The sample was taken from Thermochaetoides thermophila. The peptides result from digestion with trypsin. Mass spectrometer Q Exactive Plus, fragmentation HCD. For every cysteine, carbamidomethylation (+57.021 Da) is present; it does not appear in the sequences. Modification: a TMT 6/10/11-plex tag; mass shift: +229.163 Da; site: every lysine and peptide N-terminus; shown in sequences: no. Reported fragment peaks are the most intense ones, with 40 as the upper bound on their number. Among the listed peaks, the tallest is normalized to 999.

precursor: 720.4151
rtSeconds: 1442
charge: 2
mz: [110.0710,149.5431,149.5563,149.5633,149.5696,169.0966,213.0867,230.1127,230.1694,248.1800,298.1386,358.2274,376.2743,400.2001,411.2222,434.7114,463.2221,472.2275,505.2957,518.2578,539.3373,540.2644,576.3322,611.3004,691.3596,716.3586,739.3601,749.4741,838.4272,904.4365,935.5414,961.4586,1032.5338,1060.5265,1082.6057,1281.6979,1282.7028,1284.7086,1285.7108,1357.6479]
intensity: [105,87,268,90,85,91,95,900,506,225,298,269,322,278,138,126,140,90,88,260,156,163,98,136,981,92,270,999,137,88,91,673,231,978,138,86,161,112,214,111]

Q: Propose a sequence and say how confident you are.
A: QFADPLYK (99%)

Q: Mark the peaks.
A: 230.1694: intact tag | 358.2274: b1+ | 376.2743: y1+ | 505.2957: b2+ | 539.3373: y2+ | 576.3322: b3+ | 691.3596: b4+ | 749.4741: y4+ | 935.5414: y6+ | 1082.6057: y7+

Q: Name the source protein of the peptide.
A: DNA primase large subunit (CTHT_0068380, G0SH20, Chaetomium thermophilum), residues 23 to 30.

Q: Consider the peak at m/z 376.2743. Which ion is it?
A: The signal at m/z 376.2743 is annotated y1+: the last residue (K), charge 1+.

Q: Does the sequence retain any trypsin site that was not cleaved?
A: Missed cleavages: none.